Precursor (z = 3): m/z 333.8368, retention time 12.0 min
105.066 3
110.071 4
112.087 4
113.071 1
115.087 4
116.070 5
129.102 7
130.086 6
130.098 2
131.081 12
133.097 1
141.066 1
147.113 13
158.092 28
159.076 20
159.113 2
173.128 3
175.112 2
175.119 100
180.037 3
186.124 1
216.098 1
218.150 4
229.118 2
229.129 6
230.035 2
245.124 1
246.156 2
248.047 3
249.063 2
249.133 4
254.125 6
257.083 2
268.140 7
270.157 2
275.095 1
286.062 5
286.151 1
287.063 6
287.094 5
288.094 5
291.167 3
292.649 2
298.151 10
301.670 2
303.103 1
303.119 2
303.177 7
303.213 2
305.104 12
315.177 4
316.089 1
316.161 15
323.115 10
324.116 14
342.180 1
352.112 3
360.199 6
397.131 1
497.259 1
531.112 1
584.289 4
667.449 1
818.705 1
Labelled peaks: {"175.119": "y1 +R", "246.156": "y2 +A", "303.177": "y3 +G", "360.199": "y4 +G", "497.259": "y5 +H", "249.133": "y5(2+)", "584.289": "y6 +S", "292.649": "y6(2+)", "342.180": "y7(2+) +V", "216.098": "b2 +SQ", "158.092": "y1-17", "229.129": "y2-17", "286.151": "y3-17", "110.071": "H immonium", "112.087": "R-17 immonium"}
First choice: SQTVSHGGAR (99%)
Modifications: none
Precursor mass error: -0.8 ppm
Explained intensity: 44%
Bonds covered: 8 of 9
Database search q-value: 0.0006
Protein: Cornulin (CRNN, Q9UBG3)
Residues: 363-372
Measured neutral mass: 998.489 Da
Order not fixed by the main ion series: S1-Q2

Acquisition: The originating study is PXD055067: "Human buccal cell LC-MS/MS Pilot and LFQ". The biological material was derived from Homo sapiens. Sample conditions: material: buccal epithelial cells; clinical group: healthy control. Enzymatic digestion was performed using trypsin. Which instrument and fragmentation? Q Exactive HF-X and HCD.